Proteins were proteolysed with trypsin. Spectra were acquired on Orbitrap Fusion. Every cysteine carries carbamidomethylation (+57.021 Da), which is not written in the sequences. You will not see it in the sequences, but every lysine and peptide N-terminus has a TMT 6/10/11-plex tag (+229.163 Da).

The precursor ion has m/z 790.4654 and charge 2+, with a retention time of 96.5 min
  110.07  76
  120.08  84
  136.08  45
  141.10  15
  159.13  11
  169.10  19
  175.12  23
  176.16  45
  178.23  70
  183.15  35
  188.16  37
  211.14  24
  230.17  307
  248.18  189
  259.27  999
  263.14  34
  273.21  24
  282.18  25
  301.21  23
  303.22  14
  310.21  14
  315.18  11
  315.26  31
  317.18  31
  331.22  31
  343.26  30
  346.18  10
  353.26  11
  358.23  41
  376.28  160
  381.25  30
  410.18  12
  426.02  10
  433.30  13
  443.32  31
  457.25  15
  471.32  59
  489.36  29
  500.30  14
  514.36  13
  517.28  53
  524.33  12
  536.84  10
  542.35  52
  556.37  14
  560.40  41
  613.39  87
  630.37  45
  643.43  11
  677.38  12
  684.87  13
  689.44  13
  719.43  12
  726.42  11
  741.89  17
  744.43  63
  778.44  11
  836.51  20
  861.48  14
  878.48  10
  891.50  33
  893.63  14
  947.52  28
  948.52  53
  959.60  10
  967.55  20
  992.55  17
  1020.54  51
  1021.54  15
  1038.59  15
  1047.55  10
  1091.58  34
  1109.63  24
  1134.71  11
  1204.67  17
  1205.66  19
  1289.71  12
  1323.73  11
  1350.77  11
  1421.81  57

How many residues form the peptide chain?
11 amino acid residues.

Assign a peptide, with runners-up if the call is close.
1. AGLAAMFEAIK: 0.99

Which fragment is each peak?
{"120.08": "immonium F", "230.17": "whole tag", "273.21": "a(1)", "301.21": "b(1)", "358.23": "b(2)", "376.28": "y(1)", "443.32": "a(3)", "471.32": "b(3)", "489.36": "y(2)", "514.36": "a(4)", "542.35": "b(4)", "560.40": "y(3)", "613.39": "b(5)", "689.44": "y(4)", "726.42": "b(6)-H2O", "744.43": "b(6)", "836.51": "y(5)", "891.50": "b(7)", "967.55": "y(6)", "992.55": "a(8)", "1020.54": "b(8)", "1038.59": "y(7)", "1091.58": "b(9)", "1109.63": "y(8)", "1204.67": "b(10)"}

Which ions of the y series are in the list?
y1, y2, y3, y4, y5, y6, y7 and y8.

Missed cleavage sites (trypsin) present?
The peptide contains none.